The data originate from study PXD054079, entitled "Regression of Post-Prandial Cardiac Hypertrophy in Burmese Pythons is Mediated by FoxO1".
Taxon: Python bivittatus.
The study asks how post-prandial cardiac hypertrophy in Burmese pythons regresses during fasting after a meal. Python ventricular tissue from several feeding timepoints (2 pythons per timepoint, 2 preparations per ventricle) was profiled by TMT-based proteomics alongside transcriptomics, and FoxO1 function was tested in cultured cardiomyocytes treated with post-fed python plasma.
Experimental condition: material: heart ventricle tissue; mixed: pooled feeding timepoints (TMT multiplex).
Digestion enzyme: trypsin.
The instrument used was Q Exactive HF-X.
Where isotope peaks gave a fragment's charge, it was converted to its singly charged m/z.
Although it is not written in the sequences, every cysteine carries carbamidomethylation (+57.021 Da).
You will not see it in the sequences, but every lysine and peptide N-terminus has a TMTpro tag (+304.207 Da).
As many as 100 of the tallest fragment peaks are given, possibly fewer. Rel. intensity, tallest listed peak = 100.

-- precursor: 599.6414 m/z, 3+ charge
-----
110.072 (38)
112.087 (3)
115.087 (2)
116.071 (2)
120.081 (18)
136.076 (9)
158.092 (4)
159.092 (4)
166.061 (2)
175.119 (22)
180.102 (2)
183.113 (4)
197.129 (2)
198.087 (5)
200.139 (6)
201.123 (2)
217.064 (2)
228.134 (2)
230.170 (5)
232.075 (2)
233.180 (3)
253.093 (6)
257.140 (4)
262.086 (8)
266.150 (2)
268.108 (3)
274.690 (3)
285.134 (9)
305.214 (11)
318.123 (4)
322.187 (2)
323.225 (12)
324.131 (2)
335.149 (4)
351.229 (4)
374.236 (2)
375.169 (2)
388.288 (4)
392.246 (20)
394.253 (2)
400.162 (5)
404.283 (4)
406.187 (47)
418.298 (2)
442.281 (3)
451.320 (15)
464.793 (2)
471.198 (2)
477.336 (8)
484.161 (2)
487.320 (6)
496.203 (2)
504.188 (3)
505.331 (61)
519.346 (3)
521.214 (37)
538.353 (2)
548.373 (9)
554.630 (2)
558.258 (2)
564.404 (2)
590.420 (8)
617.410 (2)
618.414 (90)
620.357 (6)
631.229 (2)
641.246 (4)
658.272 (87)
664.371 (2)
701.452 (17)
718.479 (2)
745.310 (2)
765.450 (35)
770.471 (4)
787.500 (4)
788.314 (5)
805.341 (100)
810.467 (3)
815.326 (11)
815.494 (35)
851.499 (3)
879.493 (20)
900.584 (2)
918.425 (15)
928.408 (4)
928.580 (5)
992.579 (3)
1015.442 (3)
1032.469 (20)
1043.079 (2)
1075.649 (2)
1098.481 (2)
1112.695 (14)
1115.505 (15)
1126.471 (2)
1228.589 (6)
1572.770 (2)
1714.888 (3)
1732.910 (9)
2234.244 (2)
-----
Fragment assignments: 175.119 (y1); 335.149 (y2); 406.187 (y3); 521.214 (y4); 658.272 (y5); 805.341 (y6); 918.425 (y7); 1032.469 (y8); 392.246 (b1); 505.331 (b2); 618.414 (b3); 765.450 (b4); 879.493 (b5); 992.579 (b6); 158.092 (y1-NH3); 318.123 (y2-NH3); 504.188 (y4-NH3); 641.246 (y5-NH3); 788.314 (y6-NH3); 1015.442 (y8-NH3); 1115.505 (y9-CH4SO); 1228.589 (y10-CH4SO); 487.320 (b2-H2O); 701.452 (b4-CH4SO); 815.494 (b5-CH4SO); 928.580 (b6-CH4SO); 1075.649 (b7-CH4SO); 477.336 (a2); 590.420 (a3); 851.499 (a5); 200.139 (internal-NI-CO); 228.134 (internal-NI); 232.075 (internal-AC); 253.093 (internal-HD); 257.140 (internal-FH-CO); 262.086 (internal-M[Oxidation]N); 285.134 (internal-FH); 324.131 (internal-HDA); 375.169 (internal-LM[Oxidation]N); 400.162 (internal-FHD); 471.198 (internal-FHDA); 484.161 (internal-HDAC); 110.072 (imm H); 112.087 (imm R-NH3); 120.081 (imm F); 305.214 (cleaved tag)
Candidate peptides:
1. SLLM[Oxidation]NIFHDACR: 99%
PTMs: oxidation on M4
Elemental formula: C71[13C]7H126N20[15N]2O22S2
Precursor error: -0.6 ppm
Intensity explained: 80%
Bond coverage: 11 of 11
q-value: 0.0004
Measured neutral mass: 1795.902 Da
Residues the ladder does not order: none